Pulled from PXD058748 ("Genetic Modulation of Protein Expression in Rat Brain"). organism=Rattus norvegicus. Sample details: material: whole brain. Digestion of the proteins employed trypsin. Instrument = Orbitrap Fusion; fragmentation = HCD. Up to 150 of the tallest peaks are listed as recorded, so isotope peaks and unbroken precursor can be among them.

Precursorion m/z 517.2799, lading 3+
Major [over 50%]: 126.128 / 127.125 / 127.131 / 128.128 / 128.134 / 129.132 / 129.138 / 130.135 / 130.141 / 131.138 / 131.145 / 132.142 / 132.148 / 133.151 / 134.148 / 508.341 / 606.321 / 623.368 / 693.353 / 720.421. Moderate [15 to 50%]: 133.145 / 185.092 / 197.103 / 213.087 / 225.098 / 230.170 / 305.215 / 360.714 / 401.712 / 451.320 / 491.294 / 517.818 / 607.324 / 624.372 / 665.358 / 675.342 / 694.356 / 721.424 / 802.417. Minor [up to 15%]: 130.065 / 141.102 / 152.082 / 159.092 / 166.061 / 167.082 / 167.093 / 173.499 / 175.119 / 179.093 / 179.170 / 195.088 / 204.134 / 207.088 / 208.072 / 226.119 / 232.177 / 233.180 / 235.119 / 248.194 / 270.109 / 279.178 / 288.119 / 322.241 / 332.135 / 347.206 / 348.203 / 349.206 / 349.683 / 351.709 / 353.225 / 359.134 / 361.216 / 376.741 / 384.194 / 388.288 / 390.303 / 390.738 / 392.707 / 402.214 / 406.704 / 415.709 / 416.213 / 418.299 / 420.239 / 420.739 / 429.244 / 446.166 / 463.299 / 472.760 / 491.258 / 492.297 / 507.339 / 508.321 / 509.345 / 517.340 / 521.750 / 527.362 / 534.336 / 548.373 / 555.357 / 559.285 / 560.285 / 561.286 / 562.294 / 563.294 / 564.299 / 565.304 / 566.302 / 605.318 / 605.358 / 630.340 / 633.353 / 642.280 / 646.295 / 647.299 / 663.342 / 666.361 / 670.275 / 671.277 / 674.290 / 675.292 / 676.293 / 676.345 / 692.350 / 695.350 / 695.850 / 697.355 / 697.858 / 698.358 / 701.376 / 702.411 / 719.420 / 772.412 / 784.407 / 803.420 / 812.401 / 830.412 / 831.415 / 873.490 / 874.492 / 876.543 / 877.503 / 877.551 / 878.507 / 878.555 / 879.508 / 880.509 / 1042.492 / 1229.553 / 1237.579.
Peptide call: [TMTpro]-WDSHPDGK[TMTpro]
ID confidence: near certain, 99%
Other possibilities: none close
PTMs: a TMTpro tag on the N-terminus and a TMTpro tag on K8
Elemental formula: C57[13C]14H106N14[15N]4O20
Precursor mass error: -0.2 ppm
Share of listed intensity explained: 83%
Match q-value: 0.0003
Precursor neutral mass: 1548.818 Da
Assignments:
  451.32 y1
  508.34 y2
  623.37 y3
  720.42 y4
  360.71 y4^2
  429.24 y5^2
  472.76 y6^2
  491.29 b1
  606.32 b2
  693.35 b3
  830.41 b4
  415.71 b4^2
  1042.49 b6
  521.75 b6^2
  605.36 y3-H2O
  702.41 y4-H2O
  351.71 y4-H2O^2
  420.24 y5-H2O^2
  675.34 b3-H2O
  812.40 b4-H2O
  406.70 b4-H2O^2
  463.30 a1
  665.36 a3
  802.42 a4
  185.09 internal-PD-CO
  197.10 internal-SH-CO
  207.09 internal-SH-H2O
  213.09 internal-PD
  225.10 internal-SH
  235.12 internal-HP
  270.11 internal-PDG
  159.09 Imm-W
  305.22 cleaved tag
  126.13 reporter ion
  127.13 reporter ion
  127.13 reporter ion
  128.13 reporter ion
  128.13 reporter ion
  129.13 reporter ion
  129.14 reporter ion
  130.14 reporter ion
  130.14 reporter ion
  131.14 reporter ion
  131.15 reporter ion
  132.14 reporter ion
  132.15 reporter ion
  133.15 reporter ion
  133.15 reporter ion
  134.15 reporter ion
  361.22 y4^2 iso1
  420.74 y5-H2O^2 iso1
  492.30 b1 iso1
  509.35 y2 iso1
  607.32 b2 iso1
  624.37 y3 iso1
  666.36 a3 iso1
  676.35 b3-H2O iso1
  694.36 b3 iso1
  721.42 y4 iso1
  803.42 a4 iso1
  831.42 b4 iso1